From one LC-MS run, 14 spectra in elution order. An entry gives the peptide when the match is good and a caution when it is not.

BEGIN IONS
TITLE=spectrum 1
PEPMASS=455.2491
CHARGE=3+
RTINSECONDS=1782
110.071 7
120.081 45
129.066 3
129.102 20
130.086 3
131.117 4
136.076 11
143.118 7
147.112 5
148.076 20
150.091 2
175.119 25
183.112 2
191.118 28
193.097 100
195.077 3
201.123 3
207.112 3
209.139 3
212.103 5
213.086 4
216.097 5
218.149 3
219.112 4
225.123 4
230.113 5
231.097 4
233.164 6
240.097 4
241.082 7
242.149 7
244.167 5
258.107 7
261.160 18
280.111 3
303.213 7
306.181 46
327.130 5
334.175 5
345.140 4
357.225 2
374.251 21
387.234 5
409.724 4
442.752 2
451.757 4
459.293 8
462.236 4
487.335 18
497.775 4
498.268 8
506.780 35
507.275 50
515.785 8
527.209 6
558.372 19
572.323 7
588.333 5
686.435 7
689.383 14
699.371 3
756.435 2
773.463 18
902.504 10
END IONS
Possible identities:
1) (+57.02)-YIQESQALAKR (85%)
Annotation: 193.097 a1 | 507.275 y9-NH3²⁺ | 306.181 a2 | 506.780 y9-H2O²⁺ | 175.119 y1 | 374.251 y3 | 558.372 y5 | 773.463 y7 | 487.335 y4 | 136.076 Y immonium | 902.504 y8 | 515.785 y9²⁺ | 242.149 internal IQ | 258.107 internal QE | 572.323 y10²⁺ | 303.213 y2 | 686.435 y6 | 334.175 b2 | 327.130 internal QES-H2O | 216.097 internal SQ | 230.113 internal QE-CO | 387.234 y7²⁺ | 244.167 y4²⁺ | 240.097 internal QE-H2O | 345.140 internal QES | 451.757 y8²⁺ | 462.236 b3 | 442.752 y8-H2O²⁺ | 756.435 y7-NH3 | 357.225 y3-NH3

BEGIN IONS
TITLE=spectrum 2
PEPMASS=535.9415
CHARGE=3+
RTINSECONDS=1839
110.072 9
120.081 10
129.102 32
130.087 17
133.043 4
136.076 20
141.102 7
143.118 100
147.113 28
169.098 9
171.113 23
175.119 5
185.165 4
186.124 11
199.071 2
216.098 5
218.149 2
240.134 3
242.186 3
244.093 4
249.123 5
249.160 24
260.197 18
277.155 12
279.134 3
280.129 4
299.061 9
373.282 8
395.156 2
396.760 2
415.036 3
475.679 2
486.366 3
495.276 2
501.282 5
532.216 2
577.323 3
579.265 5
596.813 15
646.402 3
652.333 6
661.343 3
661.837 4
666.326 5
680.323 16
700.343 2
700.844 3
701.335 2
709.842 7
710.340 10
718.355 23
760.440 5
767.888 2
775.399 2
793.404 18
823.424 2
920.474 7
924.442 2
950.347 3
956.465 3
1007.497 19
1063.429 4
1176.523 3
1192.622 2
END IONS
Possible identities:
1) AVNEK(+57.02)SC(+57.02)NC(+57.02)LLLK (90%)
Annotation: 143.118 a2 | 129.102 y1-H2O | 147.113 y1 | 171.113 b2 | 718.355 y11²⁺ | 1007.497 y8 | 260.197 y2 | 130.087 y1-NH3 | 596.813 y9²⁺ | 710.340 y11-NH3²⁺ isotope | 373.282 y3 | 709.842 y11-NH3²⁺ | 920.474 y7 | 652.333 y10-H2O²⁺ | 216.098 internal NE-CO | 760.440 y6 | 244.093 internal NE | 133.043 C(cam) immonium | 661.343 y10²⁺ | 242.186 y2-H2O | 486.366 y4 | 646.402 y5 | 1192.622 y9 | 767.888 y12²⁺

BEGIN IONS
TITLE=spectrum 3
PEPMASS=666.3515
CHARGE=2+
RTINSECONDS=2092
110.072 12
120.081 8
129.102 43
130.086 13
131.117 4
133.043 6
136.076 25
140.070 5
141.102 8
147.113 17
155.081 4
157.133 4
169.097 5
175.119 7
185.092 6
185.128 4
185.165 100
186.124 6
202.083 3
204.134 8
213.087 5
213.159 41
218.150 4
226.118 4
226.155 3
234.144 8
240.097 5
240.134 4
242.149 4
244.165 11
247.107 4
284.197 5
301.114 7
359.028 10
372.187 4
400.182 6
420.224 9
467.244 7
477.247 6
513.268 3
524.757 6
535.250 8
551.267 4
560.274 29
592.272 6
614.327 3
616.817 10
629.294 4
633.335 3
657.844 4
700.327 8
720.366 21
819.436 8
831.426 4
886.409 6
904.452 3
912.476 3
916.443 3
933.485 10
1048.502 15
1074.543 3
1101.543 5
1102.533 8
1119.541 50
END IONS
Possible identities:
1) VIADNVK(+57.02)DWSK (60%)
2) VIADNVKD(+57.02)WSK (15%)
Same sequence; the site is what is uncertain.
Annotation (first sequence): 185.165 a2 | 1119.541 y9 | 129.102 y1-H2O | 213.159 b2 | 560.274 y9²⁺ | 720.366 y5 | 147.113 y1 | 1048.502 y8 | 130.086 y1-NH3 | 933.485 y7 | 616.817 y10²⁺ | 420.224 y3 | 234.144 y2 | 535.250 y4 | 819.436 y6 | 301.114 internal ADN | 467.244 y7²⁺ | 524.757 y8²⁺ | 400.182 internal ADNV | 284.197 b3 | 157.133 internal IA-CO | 185.128 internal IA | 551.267 y9-H2O²⁺ | 657.844 parent-NH3²⁺ | 513.268 b5 | 912.476 b8 | 916.443 y7-NH3

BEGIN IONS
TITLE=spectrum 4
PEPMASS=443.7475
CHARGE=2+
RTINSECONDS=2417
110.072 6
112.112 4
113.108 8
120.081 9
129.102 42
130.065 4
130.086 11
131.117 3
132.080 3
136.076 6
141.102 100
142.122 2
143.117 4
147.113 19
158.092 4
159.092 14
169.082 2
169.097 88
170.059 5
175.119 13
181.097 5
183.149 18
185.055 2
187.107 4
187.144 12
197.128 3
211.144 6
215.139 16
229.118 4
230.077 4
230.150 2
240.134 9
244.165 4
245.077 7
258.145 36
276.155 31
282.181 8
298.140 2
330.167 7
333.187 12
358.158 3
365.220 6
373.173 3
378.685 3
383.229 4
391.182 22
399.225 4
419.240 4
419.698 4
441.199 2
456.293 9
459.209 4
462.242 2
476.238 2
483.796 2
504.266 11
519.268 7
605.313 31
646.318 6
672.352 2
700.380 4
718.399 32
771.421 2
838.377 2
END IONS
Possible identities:
1) (+26.02)-AALTIDEK (85%)
Annotation: 141.102 a2 | 169.097 b2 | 129.102 y1-H2O | 258.145 y2-H2O | 718.399 y6 | 605.313 y5 | 276.155 y2 | 391.182 y3 | 147.113 y1 | 215.139 internal LT | 187.144 internal LT-CO | 504.266 y4 | 130.086 y1-NH3 | 282.181 b3 | 330.167 internal TID | 245.077 internal DE | 365.220 b4-H2O | 383.229 b4 | 459.209 internal TIDE | 700.380 y6-H2O | 229.118 internal ID | 373.173 y3-H2O | 197.128 internal LT-H2O | 358.158 internal IDE | 771.421 y7-H2O

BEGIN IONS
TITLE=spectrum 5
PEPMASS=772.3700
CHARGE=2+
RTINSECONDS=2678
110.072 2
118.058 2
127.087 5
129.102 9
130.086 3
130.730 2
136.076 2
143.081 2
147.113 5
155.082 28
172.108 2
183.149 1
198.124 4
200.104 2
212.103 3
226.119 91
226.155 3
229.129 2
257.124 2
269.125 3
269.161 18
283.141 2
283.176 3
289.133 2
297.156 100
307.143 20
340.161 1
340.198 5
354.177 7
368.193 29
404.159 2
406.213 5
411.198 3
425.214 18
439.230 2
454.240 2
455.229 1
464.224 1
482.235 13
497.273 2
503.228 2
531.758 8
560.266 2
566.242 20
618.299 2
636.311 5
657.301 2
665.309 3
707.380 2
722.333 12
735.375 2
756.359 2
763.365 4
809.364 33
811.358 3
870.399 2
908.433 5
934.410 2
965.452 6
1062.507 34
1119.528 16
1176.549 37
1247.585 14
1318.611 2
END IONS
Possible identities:
1) (+26.02)-AGAAAGGPGVSGVC(+57.02)VC(+57.02)K (90%)
Annotation: 297.156 b4 | 226.119 b3 | 1176.549 y12 | 1062.507 y10 | 809.364 y7 | 368.193 b5 | 155.082 b2 | 307.143 y2 | 566.242 y4 | 425.214 b6 | 269.161 a4 | 1119.528 y11 | 1247.585 y13 | 482.235 b7 | 722.333 y6 | 129.102 y1-H2O | 531.758 y10²⁺ | 965.452 y9 | 127.087 a2 | 340.198 a5 | 636.311 b9 | 908.433 y8 | 147.113 y1 | 406.213 y3 | 198.124 a3 | 763.365 parent-H2O²⁺ | 665.309 y5 | 269.125 internal GGPG | 212.103 internal GGP | 130.086 y1-NH3 | 454.240 a7 | 289.133 y2-H2O | 707.380 a10 | 618.299 b9-H2O | 404.159 internal SGVC(+57.02) | 497.273 internal PGVSGV | 735.375 b10 | 560.266 y11²⁺ | 200.104 internal GAA | 143.081 internal AA | 257.124 internal AAGG | 283.141 internal AGGP | 464.224 b7-H2O

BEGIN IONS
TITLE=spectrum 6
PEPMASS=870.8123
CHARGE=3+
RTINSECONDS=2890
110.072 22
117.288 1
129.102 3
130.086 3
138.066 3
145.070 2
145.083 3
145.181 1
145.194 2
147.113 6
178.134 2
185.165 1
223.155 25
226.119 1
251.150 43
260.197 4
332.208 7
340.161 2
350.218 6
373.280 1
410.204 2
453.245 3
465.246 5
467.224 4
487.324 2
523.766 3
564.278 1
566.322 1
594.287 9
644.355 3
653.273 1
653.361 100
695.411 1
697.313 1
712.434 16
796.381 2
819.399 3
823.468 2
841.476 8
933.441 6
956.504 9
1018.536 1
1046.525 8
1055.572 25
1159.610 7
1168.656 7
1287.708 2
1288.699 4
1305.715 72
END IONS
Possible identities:
1) ALLVPPKAKPFLSN(+0.98)SLGGQDDTRGK (50%)
Annotation: 1305.715 parent²⁺ | 1046.525 y10 | 147.113 y1 | 933.441 y9 | 467.224 y9²⁺ | 523.766 y10²⁺ | 129.102 y1-H2O | 819.399 y7 | 130.086 y1-NH3 | 410.204 y7²⁺

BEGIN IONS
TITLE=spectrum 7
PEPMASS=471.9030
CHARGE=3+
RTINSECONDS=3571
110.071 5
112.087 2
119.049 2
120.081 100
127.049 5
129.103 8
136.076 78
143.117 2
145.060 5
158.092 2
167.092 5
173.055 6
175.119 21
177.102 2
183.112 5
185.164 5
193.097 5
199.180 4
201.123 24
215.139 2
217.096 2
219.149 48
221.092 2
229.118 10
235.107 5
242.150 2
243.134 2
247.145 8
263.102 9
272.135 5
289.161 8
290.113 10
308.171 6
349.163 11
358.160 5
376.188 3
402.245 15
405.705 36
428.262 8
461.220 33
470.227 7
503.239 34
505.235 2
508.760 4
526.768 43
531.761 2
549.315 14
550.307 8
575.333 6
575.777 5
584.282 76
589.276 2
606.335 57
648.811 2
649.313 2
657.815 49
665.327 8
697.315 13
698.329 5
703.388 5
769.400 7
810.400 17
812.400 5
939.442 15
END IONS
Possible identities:
1) VFDLELH(+57.02)PAC(+57.02)R (90%)
Annotation: 120.081 F immonium | 584.282 y9²⁺ | 657.815 y10²⁺ | 219.149 a2 | 526.768 y8²⁺ | 405.705 y6²⁺ | 503.239 y4 | 461.220 y7-H2O²⁺ | 201.123 internal DL-CO | 175.119 y1 | 810.400 y6 | 939.442 y7 | 697.315 y5 | 349.163 y5²⁺ | 229.118 internal DL | 263.102 internal FD | 247.145 b2 | 470.227 y7²⁺ | 308.171 internal LH(+57.02) | 235.107 internal FD-CO | 110.071 H immonium | 358.160 internal DLE | 376.188 internal FDL | 112.087 R-NH3 immonium | 158.092 y1-NH3 | 649.313 y10-H2O²⁺ isotope | 215.139 internal LE-CO | 243.134 internal LE | 648.811 y10-H2O²⁺

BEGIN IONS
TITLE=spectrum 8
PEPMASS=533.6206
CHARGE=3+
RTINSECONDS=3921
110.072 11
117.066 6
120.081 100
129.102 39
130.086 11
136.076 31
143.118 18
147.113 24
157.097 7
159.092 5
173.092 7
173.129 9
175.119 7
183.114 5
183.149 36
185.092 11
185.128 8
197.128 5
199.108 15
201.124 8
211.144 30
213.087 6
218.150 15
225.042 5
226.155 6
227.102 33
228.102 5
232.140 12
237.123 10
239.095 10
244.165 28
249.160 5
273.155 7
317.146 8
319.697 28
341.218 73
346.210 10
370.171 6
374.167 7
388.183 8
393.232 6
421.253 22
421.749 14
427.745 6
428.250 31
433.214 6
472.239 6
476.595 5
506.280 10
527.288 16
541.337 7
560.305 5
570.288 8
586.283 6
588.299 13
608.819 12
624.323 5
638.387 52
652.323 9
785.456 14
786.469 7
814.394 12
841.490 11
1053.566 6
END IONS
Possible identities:
1) (+57.02)-SKESVPEFPLSPPK (40%)
2) SK(+57.02)ESVPEFPLSPPK (25%)
Same sequence; the site is what is uncertain.
Annotation (first sequence): 120.081 F immonium | 341.218 y3 | 638.387 y6 | 129.102 y1-H2O | 183.149 internal PL-CO | 227.102 internal PE | 428.250 y4 | 211.144 internal PL | 319.697 y6²⁺ | 244.165 y2 | 147.113 y1 | 199.108 internal PE-CO | 785.456 y7 | 588.299 b5 | 814.394 b7 | 130.086 y1-NH3 | 185.092 internal SP | 506.280 y9²⁺ | 173.129 internal LS-CO | 570.288 b5-H2O | 201.124 internal LS | 541.337 y5 | 157.097 internal SP-CO | 273.155 b2 | 393.232 y7²⁺ | 226.155 y2-H2O | 117.066 a1 | 560.305 a5 | 183.114 internal LS-H2O | 197.128 internal VP

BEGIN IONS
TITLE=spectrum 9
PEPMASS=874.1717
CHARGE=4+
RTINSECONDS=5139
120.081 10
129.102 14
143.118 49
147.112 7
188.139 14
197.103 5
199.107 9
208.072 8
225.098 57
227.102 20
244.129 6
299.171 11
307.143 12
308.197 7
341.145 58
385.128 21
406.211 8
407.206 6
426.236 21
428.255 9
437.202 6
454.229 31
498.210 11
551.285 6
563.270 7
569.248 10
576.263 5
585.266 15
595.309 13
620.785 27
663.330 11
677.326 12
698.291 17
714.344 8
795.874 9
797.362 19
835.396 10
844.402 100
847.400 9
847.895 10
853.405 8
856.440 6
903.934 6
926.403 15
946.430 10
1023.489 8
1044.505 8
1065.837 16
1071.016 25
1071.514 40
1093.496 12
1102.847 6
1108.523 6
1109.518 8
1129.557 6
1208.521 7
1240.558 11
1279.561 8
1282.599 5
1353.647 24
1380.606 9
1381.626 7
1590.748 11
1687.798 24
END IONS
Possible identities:
1) SHC(+57.02)IAEVEKDAIPENLPPLTADFAED(-18.01)KDVC(+57.02)K (40%)
2) SHC(+57.02)IAEVEKDAIPENLPPLTADFAEDKD(-18.01)VC(+57.02)K (40%)
3) SHC(+57.02)IAEVEKDAIPENLPPLTADFAE(-18.01)DKDVC(+57.02)K (5%)
Same sequence; the site is what is uncertain.
Annotation (first sequence): 844.402 y15²⁺ | 341.145 internal PEN | 225.098 b2 | 1071.514 y19²⁺ isotope | 454.229 internal IPEN | 620.785 b11²⁺ | 1071.016 y19²⁺ | 1687.798 y15 | 1353.647 b12 | 385.128 b3 | 227.102 internal PE | 797.362 b7 | 698.291 b6 | 926.403 b8 | 585.266 b10²⁺ | 129.102 y1-H2O | 595.309 internal PPLTAD | 1093.496 y9 | 677.326 b12²⁺ | 307.143 y2 | 1240.558 b11 | 498.210 b4 | 1590.748 y14 | 120.081 F immonium | 569.248 b5 | 835.396 y15-H2O²⁺ | 847.895 b15²⁺ isotope | 946.430 y8 | 1380.606 y12 | 199.107 internal PE-CO | 795.874 y14²⁺ | 847.400 b15²⁺ | 406.211 y3 | 1279.561 y11 | 714.344 y19³⁺ | 147.112 y1 | 1208.521 y10 | 563.270 y15³⁺ | 308.197 internal LPP | 551.285 internal PENLP | 244.129 internal KD | 903.934 b16²⁺ | 576.263 b10-H2O²⁺ | 197.103 a2

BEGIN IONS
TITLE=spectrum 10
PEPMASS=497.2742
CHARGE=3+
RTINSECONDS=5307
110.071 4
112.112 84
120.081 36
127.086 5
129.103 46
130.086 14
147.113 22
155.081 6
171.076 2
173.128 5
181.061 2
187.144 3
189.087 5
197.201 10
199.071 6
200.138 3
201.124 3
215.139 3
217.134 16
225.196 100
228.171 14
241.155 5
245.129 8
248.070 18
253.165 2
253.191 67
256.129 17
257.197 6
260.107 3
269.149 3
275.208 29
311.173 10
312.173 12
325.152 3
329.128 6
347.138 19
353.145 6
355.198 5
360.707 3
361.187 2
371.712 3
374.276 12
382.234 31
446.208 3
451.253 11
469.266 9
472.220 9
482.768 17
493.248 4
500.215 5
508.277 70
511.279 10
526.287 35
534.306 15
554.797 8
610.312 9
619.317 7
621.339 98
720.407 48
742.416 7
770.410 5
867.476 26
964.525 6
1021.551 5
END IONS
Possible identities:
1) (+26.02)-ILESGPFVSC(+57.02)VKK (90%)
Annotation: 225.196 a2 | 621.339 y5 | 112.112 a1 | 508.277 b5-H2O | 253.191 b2 | 720.407 y6 | 129.103 y1-H2O | 120.081 F immonium | 526.287 b5 | 382.234 b3 | 275.208 y2 | 867.476 y7 | 147.113 y1 | 347.138 internal VSC(+57.02) | 248.070 internal SC(+57.02) | 482.768 y8²⁺ | 217.134 internal PF-CO | 534.306 y4 | 130.086 y1-NH3 | 228.171 internal VK | 374.276 y3 | 451.253 b4-H2O | 311.173 y5²⁺ | 511.279 y9²⁺ | 610.312 y11-H2O²⁺ | 469.266 b4 | 554.797 y10²⁺ | 245.129 internal PF | 619.317 y11²⁺ | 742.416 a7 | 329.128 internal VSC(+57.02)-H2O | 964.525 y8 | 257.197 y2-H2O | 155.081 internal GP | 770.410 b7 | 127.086 internal GP-CO | 1021.551 y9 | 260.107 internal C(+57.02)V | 360.707 y6²⁺ | 446.208 internal VSC(+57.02)V

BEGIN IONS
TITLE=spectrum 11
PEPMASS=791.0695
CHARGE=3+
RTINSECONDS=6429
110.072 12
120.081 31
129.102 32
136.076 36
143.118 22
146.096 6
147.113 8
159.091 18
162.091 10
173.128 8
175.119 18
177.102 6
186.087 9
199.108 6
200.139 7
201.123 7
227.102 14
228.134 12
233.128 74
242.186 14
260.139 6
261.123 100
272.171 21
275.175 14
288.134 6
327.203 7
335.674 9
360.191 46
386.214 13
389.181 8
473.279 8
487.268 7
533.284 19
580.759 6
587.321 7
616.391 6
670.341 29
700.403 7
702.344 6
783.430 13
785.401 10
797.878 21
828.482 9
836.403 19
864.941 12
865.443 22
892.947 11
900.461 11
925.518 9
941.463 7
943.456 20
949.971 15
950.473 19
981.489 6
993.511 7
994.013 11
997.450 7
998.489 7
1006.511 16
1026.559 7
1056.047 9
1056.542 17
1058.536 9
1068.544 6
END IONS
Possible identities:
1) (+26.02)-SFVLNLGKDSNNLC(+57.02)LHFNPR (85%)
Annotation: 261.123 b2 | 233.128 a2 | 360.191 b3 | 120.081 F immonium | 670.341 y5 | 272.171 y2 | 943.456 y7 | 533.284 y4 | 836.403 y14²⁺ | 950.473 y16²⁺ isotope | 175.119 y1 | 1056.542 y8 | 1006.511 y17²⁺ | 949.971 y16²⁺ | 386.214 y3 | 783.430 y6 | 110.072 H immonium | 228.134 internal LN | 892.947 y15²⁺ | 785.401 parent-NH3³⁺ | 1056.047 y18²⁺ | 335.674 y5²⁺ | 473.279 b4 | 700.403 b6 | 941.463 y16-NH3²⁺ | 327.203 internal VLN | 200.139 internal LN-CO | 587.321 b5

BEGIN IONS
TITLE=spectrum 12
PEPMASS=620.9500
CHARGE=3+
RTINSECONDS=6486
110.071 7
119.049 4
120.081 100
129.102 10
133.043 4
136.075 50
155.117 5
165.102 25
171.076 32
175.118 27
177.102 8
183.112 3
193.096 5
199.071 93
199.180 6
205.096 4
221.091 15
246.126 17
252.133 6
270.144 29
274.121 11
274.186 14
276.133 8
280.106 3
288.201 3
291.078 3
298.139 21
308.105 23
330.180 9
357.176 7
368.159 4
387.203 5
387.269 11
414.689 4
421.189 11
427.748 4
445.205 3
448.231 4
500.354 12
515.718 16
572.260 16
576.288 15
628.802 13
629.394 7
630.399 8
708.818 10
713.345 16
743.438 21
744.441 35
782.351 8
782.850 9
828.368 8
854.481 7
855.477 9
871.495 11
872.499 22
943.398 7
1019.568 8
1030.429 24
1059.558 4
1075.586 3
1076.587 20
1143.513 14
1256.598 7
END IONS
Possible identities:
1) (+26.02)-DGVFC(+57.02)LLSDDHGASWR (85%)
Annotation: 120.081 F immonium | 199.071 b2 | 171.076 a2 | 270.144 a3 | 175.118 y1 | 1030.429 y9 | 308.105 internal FC(+57.02) | 298.139 b3 | 246.126 internal C(+57.02)L-CO | 713.345 y6 | 572.260 y10²⁺ | 515.718 y9²⁺ | 576.288 y5 | 1143.513 y10 | 628.802 y11²⁺ | 274.121 internal C(+57.02)L | 421.189 internal FC(+57.02)L | 708.818 y12²⁺ | 782.850 y13²⁺ isotope | 782.351 y13²⁺ | 828.368 y7 | 357.176 y6²⁺ | 110.071 H immonium | 1256.598 y11 | 943.398 y8 | 387.203 internal C(+57.02)LL | 448.231 y3 | 133.043 C(cam) immonium | 414.689 y7²⁺ | 445.205 b4

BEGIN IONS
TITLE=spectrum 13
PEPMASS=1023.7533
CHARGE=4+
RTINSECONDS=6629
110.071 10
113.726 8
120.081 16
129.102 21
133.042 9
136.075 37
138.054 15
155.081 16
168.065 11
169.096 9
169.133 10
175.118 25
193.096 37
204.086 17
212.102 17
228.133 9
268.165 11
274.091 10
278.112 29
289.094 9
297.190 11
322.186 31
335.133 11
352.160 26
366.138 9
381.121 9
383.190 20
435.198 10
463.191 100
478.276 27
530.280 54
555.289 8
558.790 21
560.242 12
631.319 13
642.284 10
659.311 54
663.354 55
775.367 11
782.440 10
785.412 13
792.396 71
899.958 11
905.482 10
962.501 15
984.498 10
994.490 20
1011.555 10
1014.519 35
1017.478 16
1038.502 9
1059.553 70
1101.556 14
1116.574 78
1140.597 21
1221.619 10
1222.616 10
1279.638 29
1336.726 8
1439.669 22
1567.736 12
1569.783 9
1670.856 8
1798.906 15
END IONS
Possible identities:
1) (+57.02)-YGGQPVPNFPSKLQVEPAVDTSGVQC(+57.02)YGPGIEGQGVFR (70%)
Annotation: 463.191 b4 | 1116.574 y11 | 792.396 y7 | 1059.553 y10 | 663.354 y6 | 530.280 y10²⁺ | 659.311 b6 | 136.075 Y immonium | 193.096 a1 | 322.186 y2 | 1279.638 y12 | 278.112 b2 | 478.276 y4 | 175.118 y1 | 1439.669 y13 | 558.790 y11²⁺ | 383.190 internal PAVD | 212.102 internal PN | 1017.478 b9 | 120.081 F immonium | 155.081 internal GP | 1798.906 b16 | 962.501 y9 | 631.319 y12-H2O²⁺ | 560.242 b5 | 1567.736 y14 | 899.958 b16²⁺ | 268.165 internal PAV | 335.133 b3 | 775.367 y7-NH3 | 435.198 a4 | 642.284 b6-NH3 | 905.482 y8 | 133.042 C(cam) immonium | 228.133 internal QV | 381.121 internal C(+57.02)YG | 169.096 internal PA | 289.094 internal QC(+57.02) | 555.289 internal PVPNF

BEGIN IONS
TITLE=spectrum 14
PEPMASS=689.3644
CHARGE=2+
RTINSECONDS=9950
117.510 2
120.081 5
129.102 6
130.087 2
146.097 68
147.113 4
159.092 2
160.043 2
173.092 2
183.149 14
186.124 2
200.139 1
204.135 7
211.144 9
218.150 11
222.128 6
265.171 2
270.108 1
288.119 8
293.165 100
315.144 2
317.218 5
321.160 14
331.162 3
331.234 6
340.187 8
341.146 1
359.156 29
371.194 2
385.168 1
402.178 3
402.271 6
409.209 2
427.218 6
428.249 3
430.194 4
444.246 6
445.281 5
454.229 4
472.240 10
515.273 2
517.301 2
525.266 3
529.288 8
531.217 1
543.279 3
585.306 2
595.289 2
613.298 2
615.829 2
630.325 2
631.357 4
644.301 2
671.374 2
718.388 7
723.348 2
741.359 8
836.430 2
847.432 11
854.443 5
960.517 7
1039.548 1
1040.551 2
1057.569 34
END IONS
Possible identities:
1) (+26.02)-FFPLESWQIGK (55%)
Annotation: 293.165 a2 | 146.097 a1 | 1057.569 y9 | 321.160 b2 | 183.149 internal PL-CO | 847.432 y7 | 211.144 internal PL | 741.359 internal PLESWQ | 340.187 internal PLE | 529.288 y9²⁺ | 204.135 y2 | 960.517 y8 | 718.388 y6 | 129.102 y1-H2O | 427.218 internal PLES | 317.218 y3 | 120.081 F immonium | 445.281 y4 | 147.113 y1 | 631.357 y5 | 402.178 internal SWQ | 428.249 y4-NH3 | 613.298 internal PLESW | 315.144 internal WQ | 159.092 W immonium | 1040.551 y9-NH3 | 186.124 y2-H2O | 130.087 y1-NH3 | 531.217 internal ESWQ

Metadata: The sample material stems from Homo sapiens. The sample: strain: LN308 glioblastoma cell line; material: conditioned medium (secretome); medium: serum-free DMEM; extract: ethanol-precipitated proteins, tryptic digest. Enzyme: trypsin. The mass spectrometer used was Q Exactive, with HCD as the fragmentation method.